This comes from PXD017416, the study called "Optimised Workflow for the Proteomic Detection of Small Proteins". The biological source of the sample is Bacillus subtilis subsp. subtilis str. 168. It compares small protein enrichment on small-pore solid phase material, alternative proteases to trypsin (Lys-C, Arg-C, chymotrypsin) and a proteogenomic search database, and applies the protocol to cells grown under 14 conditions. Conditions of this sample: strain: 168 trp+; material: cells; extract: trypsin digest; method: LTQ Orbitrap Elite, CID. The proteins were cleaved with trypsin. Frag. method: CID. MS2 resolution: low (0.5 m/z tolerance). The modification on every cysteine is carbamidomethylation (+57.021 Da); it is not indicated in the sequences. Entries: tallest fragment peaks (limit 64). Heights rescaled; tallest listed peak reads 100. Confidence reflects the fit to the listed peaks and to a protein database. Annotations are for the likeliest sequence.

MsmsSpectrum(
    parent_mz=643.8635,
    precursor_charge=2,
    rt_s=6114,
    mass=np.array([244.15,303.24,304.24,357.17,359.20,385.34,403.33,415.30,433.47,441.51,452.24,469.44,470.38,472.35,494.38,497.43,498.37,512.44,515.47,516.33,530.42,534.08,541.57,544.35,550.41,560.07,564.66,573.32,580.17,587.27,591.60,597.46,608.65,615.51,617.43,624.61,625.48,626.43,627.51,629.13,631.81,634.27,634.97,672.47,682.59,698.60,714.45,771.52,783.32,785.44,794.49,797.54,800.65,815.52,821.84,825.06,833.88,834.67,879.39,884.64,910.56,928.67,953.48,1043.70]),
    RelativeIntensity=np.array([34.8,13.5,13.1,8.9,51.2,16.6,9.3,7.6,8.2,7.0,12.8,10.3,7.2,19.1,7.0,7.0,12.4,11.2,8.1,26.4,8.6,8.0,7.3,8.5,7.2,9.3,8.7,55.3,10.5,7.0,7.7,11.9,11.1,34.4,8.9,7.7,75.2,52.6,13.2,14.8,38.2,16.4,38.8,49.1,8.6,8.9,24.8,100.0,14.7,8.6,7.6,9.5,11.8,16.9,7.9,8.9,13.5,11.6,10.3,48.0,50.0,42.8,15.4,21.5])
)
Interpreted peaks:
244.15,y2
359.20,y3
472.35,y4
573.32,y5
672.47,y6
771.52,y7
884.64,y8
403.33,b4
516.33,b5
615.51,b6
714.45,b7
815.52,b8
928.67,b9
1043.70,b10
591.60,y11-H2O++
498.37,b5-H2O
597.46,b6-H2O
797.54,b8-H2O
910.56,b9-H2O
634.97,parent-H2O++
ID: SDSLIVVTLDPK
Estimated confidence: 99%
Modified residues: none
Bond coverage: 7 of 11
Source protein: Polyisoprenyl-teichoic acid--peptidoglycan teichoic acid transferase TagV (tagV, P96499)